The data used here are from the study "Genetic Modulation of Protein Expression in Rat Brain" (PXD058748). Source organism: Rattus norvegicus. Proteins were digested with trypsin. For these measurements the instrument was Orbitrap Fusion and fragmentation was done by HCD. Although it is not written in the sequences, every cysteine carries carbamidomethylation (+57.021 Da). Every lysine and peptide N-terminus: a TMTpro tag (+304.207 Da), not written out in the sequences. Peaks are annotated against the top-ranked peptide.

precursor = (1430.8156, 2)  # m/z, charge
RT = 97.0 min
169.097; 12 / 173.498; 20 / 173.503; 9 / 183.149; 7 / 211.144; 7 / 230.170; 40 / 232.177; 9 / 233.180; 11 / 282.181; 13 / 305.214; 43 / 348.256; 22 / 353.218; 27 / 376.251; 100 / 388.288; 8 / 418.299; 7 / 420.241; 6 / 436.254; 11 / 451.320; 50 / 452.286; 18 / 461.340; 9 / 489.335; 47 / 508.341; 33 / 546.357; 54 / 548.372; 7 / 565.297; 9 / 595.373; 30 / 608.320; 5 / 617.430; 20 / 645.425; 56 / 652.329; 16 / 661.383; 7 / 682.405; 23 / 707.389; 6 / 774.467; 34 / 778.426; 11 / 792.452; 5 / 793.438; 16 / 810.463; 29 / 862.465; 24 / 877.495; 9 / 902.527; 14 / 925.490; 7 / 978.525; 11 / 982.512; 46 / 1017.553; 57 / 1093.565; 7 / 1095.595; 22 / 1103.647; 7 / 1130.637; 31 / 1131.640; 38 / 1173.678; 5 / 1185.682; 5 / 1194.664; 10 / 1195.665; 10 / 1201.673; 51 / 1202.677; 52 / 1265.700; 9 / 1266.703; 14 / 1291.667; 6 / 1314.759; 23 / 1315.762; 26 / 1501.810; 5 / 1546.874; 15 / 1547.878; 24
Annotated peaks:
m/z 451.320: y1 +K
m/z 508.341: y2 +G
m/z 595.373: y3 +S
m/z 682.405: y4 +S
m/z 810.463: y5 +Q
m/z 925.490: y6 +D
m/z 982.512: y7 +G
m/z 1095.595: y8 +I
m/z 1194.664: y9 +V
m/z 1265.700: y10 +A
m/z 1546.874: y13 +PAI
m/z 376.251: b1 +A
m/z 489.335: b2 +L
m/z 546.357: b3 +G
m/z 645.425: b4 +V
m/z 774.467: b5 +E
m/z 902.527: b6 +Q
m/z 1017.553: b7 +D
m/z 1130.637: b8 +L
m/z 1201.673: b9 +A
m/z 1314.759: b10 +L
m/z 792.452: y5-18
m/z 793.438: y5-17
m/z 348.256: a1
m/z 461.340: a2
m/z 617.430: a4
m/z 1173.678: a9
m/z 169.097: int. PA
m/z 183.149: int. LP-28
m/z 211.144: int. LP
m/z 282.181: int. ALP
m/z 353.218: int. ALPA
m/z 452.286: int. PAIAV
m/z 305.214: intact tag
m/z 1131.640: b8 13C
m/z 1195.665: y9 13C
m/z 1202.677: b9 13C
m/z 1315.762: b10 13C
m/z 1547.878: y13 13C
Peptide: ALGVEQDLALPAIAVIGDQSSGK
How sure: 0.99
Theoretical neutral mass: 2859.6203 Da | Error: -1.3 ppm | Neutral mass: 2859.617 Da | Stretches of unproven order: P11-I13